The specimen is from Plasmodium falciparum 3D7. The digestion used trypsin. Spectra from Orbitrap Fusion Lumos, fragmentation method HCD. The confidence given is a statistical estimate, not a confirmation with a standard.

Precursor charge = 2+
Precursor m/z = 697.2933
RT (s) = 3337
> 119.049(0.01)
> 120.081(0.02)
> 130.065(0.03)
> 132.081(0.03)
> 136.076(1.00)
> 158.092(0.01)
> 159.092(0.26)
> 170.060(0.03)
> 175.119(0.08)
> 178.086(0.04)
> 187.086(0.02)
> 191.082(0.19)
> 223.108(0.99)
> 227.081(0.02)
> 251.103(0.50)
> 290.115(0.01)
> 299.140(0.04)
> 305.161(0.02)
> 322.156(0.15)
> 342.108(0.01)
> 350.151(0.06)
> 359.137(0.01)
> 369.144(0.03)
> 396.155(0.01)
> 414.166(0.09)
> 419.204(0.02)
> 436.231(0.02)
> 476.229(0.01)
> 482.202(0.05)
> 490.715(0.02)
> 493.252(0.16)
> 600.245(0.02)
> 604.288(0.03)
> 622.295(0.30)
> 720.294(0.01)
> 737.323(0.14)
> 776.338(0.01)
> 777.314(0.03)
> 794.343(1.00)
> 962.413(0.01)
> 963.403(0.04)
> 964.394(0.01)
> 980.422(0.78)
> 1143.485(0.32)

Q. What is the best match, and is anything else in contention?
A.
* SYYWGDEGNFR, probability 0.99

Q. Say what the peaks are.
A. Imm-F (120.081), Imm-Y (136.076), y(1)-NH3 (158.092), Imm-W (159.092), y(1) (175.119), a(2) (223.108), b(2) (251.103), y(2)-NH3 (305.161), internal YW-CO (322.156), internal YW (350.151), internal WGD (359.137), b(3)-H2O (396.155), b(3) (414.166), y(3)-NH3 (419.204), y(3) (436.231), y(4)-NH3 (476.229), y(8)-NH3++ (482.202), y(8)++ (490.715), y(4) (493.252), b(4) (600.245), y(5)-H2O (604.288), y(5) (622.295), y(6)-NH3 (720.294), y(6) (737.323), y(7)-H2O (776.338), y(7)-NH3 (777.314), y(7) (794.343), y(8)-H2O (962.413), y(8)-NH3 (963.403), y(8) (980.422), y(9) (1143.485)

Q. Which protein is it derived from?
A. Serine-repeat antigen protein 6 (SERA6, Q9TY96), residues 838 to 848.

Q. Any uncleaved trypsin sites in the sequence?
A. The peptide contains none.

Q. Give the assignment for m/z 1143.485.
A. m/z 1143.485 is due to y(9), that is, the last 9 residues (YWGDEGNFR), charge 1+.

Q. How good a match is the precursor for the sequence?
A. The calculated m/z comes out at 697.2940, for an error of -1.0 ppm.